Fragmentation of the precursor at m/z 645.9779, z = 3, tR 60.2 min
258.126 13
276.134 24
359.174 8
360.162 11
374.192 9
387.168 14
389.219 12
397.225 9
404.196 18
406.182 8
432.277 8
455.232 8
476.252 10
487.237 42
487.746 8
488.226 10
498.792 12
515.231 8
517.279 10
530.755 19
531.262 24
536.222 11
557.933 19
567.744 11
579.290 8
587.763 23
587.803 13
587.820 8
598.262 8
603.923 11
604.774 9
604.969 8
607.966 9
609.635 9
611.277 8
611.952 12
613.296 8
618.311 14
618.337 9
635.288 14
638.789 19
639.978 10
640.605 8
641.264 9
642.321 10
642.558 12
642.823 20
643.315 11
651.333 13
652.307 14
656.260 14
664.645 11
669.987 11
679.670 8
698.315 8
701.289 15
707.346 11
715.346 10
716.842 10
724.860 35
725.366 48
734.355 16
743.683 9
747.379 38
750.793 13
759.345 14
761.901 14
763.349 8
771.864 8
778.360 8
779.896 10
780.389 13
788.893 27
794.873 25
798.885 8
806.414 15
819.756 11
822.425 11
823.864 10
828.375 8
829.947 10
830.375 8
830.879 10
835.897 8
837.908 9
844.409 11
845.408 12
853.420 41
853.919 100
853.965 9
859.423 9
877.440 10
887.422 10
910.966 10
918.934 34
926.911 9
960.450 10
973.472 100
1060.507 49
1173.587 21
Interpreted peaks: 973.472 (y7), 1060.507 (b9), 725.366 (y11²⁺+i), 487.237 (y7²⁺), 853.420 (y13²⁺), 747.379 (y5), 724.860 (y11²⁺), 918.934 (y14²⁺), 788.893 (y12²⁺), 531.262 (y8²⁺+i), 1173.587 (y9), 642.823 (y10-NH3²⁺), 530.755 (y8²⁺), 404.196 (int QFQ), 635.288 (b5), 651.333 (y10²⁺), 780.389 (y12-NH3²⁺), 389.219 (int FQL), 844.409 (y13-H2O²⁺), 360.162 (b3), 536.222 (int MEQF), 639.978 (precursor-H2O³⁺), 779.896 (y12-H2O²⁺), 517.279 (int QFQL), 642.321 (y10-H2O²⁺), 476.252 (int FQLS), 488.226 (b4), 618.337 (y4), 374.192 (y5²⁺), 763.349 (b6)
Suggested sequence: VMEQFQLSPEEWEKR
P(correct): 99%
PTMs: none | Elemental formula: C86H130N22O27S | Explained intensity: 44% | Bond coverage: 11 of 14 | Precursor neutral mass: 1934.912 Da | Residues whose order the peaks leave open: W12-R15

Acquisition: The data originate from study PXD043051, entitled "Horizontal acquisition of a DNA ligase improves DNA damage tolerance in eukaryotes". The sample was obtained from Adineta vaga. The sample: material: whole animal soluble protein extract. The enzyme used for digestion was trypsin. The instrument was timsTOF Pro.